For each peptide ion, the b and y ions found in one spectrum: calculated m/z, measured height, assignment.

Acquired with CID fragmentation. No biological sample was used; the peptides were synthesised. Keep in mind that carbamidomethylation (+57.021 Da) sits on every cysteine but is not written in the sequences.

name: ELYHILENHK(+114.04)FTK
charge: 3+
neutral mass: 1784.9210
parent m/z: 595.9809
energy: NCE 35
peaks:
  243.134 : 6 <b2>
  248.160 : 4 <y2>
  387.716 : 9 <y5^2>
  395.229 : 16 <y3>
  406.197 : 1 <b3>
  444.738 : 90 <y6^2>
  509.259 : 24 <y7^2>
  543.256 : 7 <b4>
  565.801 : 65 <y8^2>
  575.288 : 19 <b9^2>
  622.343 : 63 <y9^2>
  637.367 : 26 <y4>
  656.340 : 4 <b5>
  690.873 : 29 <y10^2>
  696.357 : 4 <b10^2>
  769.424 : 5 <b6>
  772.404 : 100 <y11^2>
  774.426 : 6 <y5>
  820.415 : 25 <b12^2>
  828.946 : 13 <y12^2>
  888.469 : 3 <y6>
  898.467 : 11 <b7>
  1012.510 : 2 <b8>
  1017.511 : 2 <y7>
  1130.595 : 1 <y8>

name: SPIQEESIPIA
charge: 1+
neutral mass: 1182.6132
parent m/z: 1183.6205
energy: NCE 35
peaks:
  426.235 : 8 <b4>
  500.308 : 3 <y5>
  555.277 : 10 <b5>
  684.320 : 48 <b6>
  771.352 : 19 <b7>
  884.436 : 100 <b8>
  981.489 : 5 <b9>
  1094.573 : 25 <b10>

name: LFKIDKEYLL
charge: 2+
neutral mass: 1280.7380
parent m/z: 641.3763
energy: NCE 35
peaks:
  245.186 : 7 <y2>
  261.160 : 9 <b2>
  389.255 : 8 <b3>
  408.249 : 1 <y3>
  447.253 : 1 <y7^2>
  502.339 : 24 <b4>
  511.300 : 51 <y8^2>
  519.287 : 11 <b8^2>
  575.829 : 100 <b9^2>
  584.834 : 21 <y9^2>
  617.366 : 20 <b5>
  665.387 : 6 <y5>
  745.461 : 5 <b6>
  780.414 : 21 <y6>
  874.503 : 6 <b7>
  893.498 : 31 <y7>
  1021.593 : 13 <y8>
  1037.567 : 21 <b8>
  1150.651 : 6 <b9>

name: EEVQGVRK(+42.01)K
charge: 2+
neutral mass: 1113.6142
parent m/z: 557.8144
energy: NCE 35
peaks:
  259.092 : 18 <b2>
  315.208 : 2 <y5^2>
  317.218 : 9 <y2>
  358.161 : 5 <b3>
  379.238 : 14 <y6^2>
  428.772 : 100 <y7^2>
  473.319 : 32 <y3>
  484.762 : 13 <b8^2>
  486.219 : 2 <b4>
  493.293 : 31 <y8^2>
  543.241 : 4 <b5>
  572.388 : 9 <y4>
  629.409 : 90 <y5>
  642.309 : 2 <b6>
  757.468 : 46 <y6>
  798.410 : 7 <b7>
  856.536 : 15 <y7>
  968.516 : 16 <b8>
  985.579 : 4 <y8>

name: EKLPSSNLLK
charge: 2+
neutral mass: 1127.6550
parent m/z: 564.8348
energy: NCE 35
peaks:
  258.145 : 10 <b2>
  371.229 : 45 <b3>
  436.266 : 6 <y8^2>
  500.314 : 6 <y9^2>
  555.314 : 2 <b5>
  661.388 : 4 <y6>
  758.441 : 100 <y7>
  871.525 : 33 <y8>
  982.557 : 2 <b9>

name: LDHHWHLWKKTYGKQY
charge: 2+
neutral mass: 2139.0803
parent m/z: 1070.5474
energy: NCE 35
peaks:
  366.177 : 1 <b3>
  438.235 : 2 <y3>
  495.256 : 4 <y4>
  503.236 : 4 <b4>
  658.320 : 5 <y5>
  689.315 : 8 <b5>
  741.891 : 2 <b11^2>
  759.367 : 10 <y6>
  819.433 : 2 <y12^2>
  823.423 : 2 <b12^2>
  826.374 : 7 <b6>
  851.934 : 3 <b13^2>
  887.462 : 28 <y7>
  915.981 : 39 <b14^2>
  939.458 : 20 <b7>
  956.492 : 100 <y14^2>
  980.010 : 22 <b15^2>
  1014.005 : 3 <y15^2>
  1015.557 : 13 <y8>
  1125.538 : 13 <b8>
  1201.636 : 18 <y9>
  1253.633 : 13 <b9>
  1314.720 : 11 <y10>
  1381.728 : 12 <b10>
  1451.779 : 21 <y11>
  1482.775 : 1 <b11>
  1637.859 : 16 <y12>
  1645.839 : 5 <b12>
  1702.860 : 2 <b13>
  1774.918 : 3 <y13>
  1830.955 : 1 <b14>

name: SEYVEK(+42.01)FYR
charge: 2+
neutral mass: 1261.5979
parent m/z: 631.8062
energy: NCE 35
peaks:
  217.082 : 17 <b2>
  338.182 : 42 <y2>
  380.145 : 45 <b3>
  392.703 : 4 <y5^2>
  442.237 : 2 <y6^2>
  479.214 : 34 <b4>
  485.251 : 46 <y3>
  523.769 : 100 <y7^2>
  544.750 : 2 <b8^2>
  588.290 : 6 <y8^2>
  608.256 : 28 <b5>
  655.356 : 49 <y4>
  778.362 : 25 <b6>
  784.399 : 96 <y5>
  883.467 : 58 <y6>
  925.430 : 32 <b7>
  1046.531 : 57 <y7>
  1088.494 : 24 <b8>

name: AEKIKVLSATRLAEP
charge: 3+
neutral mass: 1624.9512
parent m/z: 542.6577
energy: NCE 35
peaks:
  201.087 : 2 <b2>
  329.182 : 1 <b3>
  391.760 : 4 <b7^2>
  435.276 : 2 <b8^2>
  442.266 : 5 <b4>
  470.795 : 2 <b9^2>
  521.319 : 2 <b10^2>
  528.806 : 1 <y10^2>
  570.361 : 1 <b5>
  585.336 : 1 <y5>
  592.854 : 2 <y11^2>
  599.369 : 5 <b11^2>
  649.396 : 4 <y12^2>
  655.911 : 19 <b12^2>
  669.429 : 4 <b6>
  686.383 : 5 <y6>
  691.430 : 26 <b13^2>
  713.443 : 10 <y13^2>
  755.951 : 100 <b14^2>
  782.513 : 2 <b7>
  844.452 : 9 <y8>

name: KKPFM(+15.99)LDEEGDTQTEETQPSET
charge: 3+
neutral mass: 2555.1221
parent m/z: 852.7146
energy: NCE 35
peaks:
  433.193 : 13 <y4>
  567.779 : 1 <b9^2>
  653.803 : 3 <b11^2>
  704.327 : 1 <b12^2>
  768.356 : 5 <b13^2>
  818.880 : 2 <b14^2>
  883.401 : 5 <b15^2>
  947.922 : 5 <b16^2>
  998.446 : 6 <b17^2>
  1021.432 : 1 <y9>
  1062.475 : 100 <b18^2>
  1111.002 : 2 <b19^2>
  1154.518 : 10 <b20^2>
  1219.039 : 12 <b21^2>

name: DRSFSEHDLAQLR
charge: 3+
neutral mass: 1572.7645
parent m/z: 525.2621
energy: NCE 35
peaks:
  175.119 : 1 <y1>
  253.622 : 3 <b4^2>
  288.203 : 1 <y2>
  416.262 : 16 <y3>
  426.738 : 13 <y7^2>
  430.188 : 28 <b7^2>
  487.299 : 100 <y4>
  506.236 : 3 <b4>
  534.775 : 1 <y9^2>
  544.244 : 6 <b9^2>
  579.762 : 6 <b10^2>
  593.268 : 3 <b5>
  600.383 : 27 <y5>
  608.309 : 1 <y10^2>
  643.792 : 6 <b11^2>
  651.826 : 3 <y11^2>
  700.334 : 2 <b12^2>
  715.410 : 32 <y6>
  722.310 : 24 <b6>
  852.469 : 1 <y7>